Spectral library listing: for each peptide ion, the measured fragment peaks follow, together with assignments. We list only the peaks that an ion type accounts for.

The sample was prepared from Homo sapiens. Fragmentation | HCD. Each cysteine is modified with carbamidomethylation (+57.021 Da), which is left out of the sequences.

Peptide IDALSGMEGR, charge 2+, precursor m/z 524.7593
<pre>
* 112.086 | 2 <immonium R-17>
* 157.133 | 11 <int(AL-28)>
* 158.092 | 5 <y1-17>
* 175.119 | 10 <y1>
* 185.128 | 3 <int(AL)>
* 187.071 | 4 <int(DA)>
* 201.123 | 19 <a2>
* 229.118 | 62 <b2>
* 232.140 | 14 <y2>
* 261.090 | 2 <int(ME)>
* 272.160 | 4 <a3>
* 276.101 | 2 <int(SGM)>
* 282.144 | 2 <b3-18>
* 300.155 | 42 <b3>
* 344.156 | 4 <y3-17>
* 361.182 | 4 <y3>
* 405.143 | 2 <int(SGME)>
* 492.222 | 5 <y4>
* 532.217 | 2 <y5-17>
* 549.244 | 30 <y5>
* 618.265 | 4 <y6-18>
* 619.249 | 4 <y6-17>
* 636.276 | 100 <y6>
* 731.347 | 2 <y7-18>
* 749.360 | 30 <y7>
* 802.384 | 2 <y8-18>
* 820.397 | 52 <y8>
* 917.412 | 3 <y9-18>
* 935.423 | 45 <y9>
</pre>
Assignment confidence: 99%